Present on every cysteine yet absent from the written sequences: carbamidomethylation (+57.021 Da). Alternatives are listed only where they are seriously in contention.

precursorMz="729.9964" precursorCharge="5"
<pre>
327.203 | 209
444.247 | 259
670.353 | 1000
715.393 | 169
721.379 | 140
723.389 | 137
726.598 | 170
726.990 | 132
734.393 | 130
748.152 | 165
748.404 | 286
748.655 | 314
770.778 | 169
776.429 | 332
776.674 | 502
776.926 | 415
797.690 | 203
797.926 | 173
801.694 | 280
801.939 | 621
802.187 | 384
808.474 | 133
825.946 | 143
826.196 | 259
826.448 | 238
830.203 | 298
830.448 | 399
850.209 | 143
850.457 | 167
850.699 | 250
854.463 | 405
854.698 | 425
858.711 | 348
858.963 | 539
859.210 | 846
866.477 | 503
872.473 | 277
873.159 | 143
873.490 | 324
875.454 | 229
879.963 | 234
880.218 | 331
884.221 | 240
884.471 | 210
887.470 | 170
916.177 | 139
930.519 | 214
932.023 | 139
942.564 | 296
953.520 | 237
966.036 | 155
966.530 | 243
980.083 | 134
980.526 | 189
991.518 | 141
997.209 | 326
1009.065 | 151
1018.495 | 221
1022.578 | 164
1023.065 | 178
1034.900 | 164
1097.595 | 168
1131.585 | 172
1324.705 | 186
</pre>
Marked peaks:
  444.247 y4
  726.598 precursor-NH3^5
  770.778 y19^3
  776.429 y7-NH3
  808.474 y20^3
  850.457 b15^2
  873.159 y22^3
  873.490 y22^3+i
  916.177 y23^3
  930.519 y15^2
  997.209 y25^3
  1034.900 y26^3
Rank 1: LTNNTLDQEGHIILHSMHRYLPRLHLVPAEK [probable]
Formula: C162H261N49O45S | Calculated monoisotopic mass: 3644.9362 Da | Bonds covered: 9 of 30 | Taxon: Homo sapiens | Precursor neutral mass: 3644.946 Da | Order taken from the database: L1-T5, D7-Q8, G10-H11, I13-H15, M17-V27, P28-K31

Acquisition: The biological source of the sample is Homo sapiens. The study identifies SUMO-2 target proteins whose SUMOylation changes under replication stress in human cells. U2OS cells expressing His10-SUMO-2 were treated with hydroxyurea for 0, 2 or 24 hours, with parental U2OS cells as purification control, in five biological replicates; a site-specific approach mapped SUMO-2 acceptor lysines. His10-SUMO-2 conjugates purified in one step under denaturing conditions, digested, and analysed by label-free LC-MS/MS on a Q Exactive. Sample conditions: strain: U2OS; treatment: hydroxyurea; time: 24 h; extract: His10-SUMO-2 conjugate purification (denaturing). The digestion used trypsin. Fragmentation method: HCD.